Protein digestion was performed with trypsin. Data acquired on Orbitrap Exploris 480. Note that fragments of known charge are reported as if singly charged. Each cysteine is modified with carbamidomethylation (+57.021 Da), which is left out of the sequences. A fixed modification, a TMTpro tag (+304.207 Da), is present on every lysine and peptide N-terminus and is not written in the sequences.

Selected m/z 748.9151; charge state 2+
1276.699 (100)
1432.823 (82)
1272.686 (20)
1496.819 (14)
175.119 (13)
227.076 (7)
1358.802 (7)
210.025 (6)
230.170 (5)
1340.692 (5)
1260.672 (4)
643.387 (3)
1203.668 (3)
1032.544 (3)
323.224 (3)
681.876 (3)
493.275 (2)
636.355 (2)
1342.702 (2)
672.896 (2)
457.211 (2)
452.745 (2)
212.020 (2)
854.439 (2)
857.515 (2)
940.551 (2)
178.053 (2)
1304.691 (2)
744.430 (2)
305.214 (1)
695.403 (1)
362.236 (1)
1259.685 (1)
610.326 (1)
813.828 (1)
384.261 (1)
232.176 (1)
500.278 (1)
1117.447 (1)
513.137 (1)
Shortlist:
* GMM[Oxidation]LTGGGALLR | 0.90
Mods: oxidation on M3
Molecular formula: C57[13C]7H114N16[15N]2O18S2
Calculated mass: 1495.8175 Da
Precursor mass error: -1.3 ppm
Cleavages seen: 6 of 11
Order not fixed by the main ion series: G6-L11
Fragment assignments:
ion	m/z
y1+	175.119
cleaved tag	305.214
b1+	362.236
y3-NH3+	384.261
b2+	493.275
y7+	643.387
y8+	744.430
b5+	854.439
y9+	857.515
y10-CH4SO+	940.551
b9-CH4SO+	1032.544
b11-H2O+	1304.691
precursor+	1496.819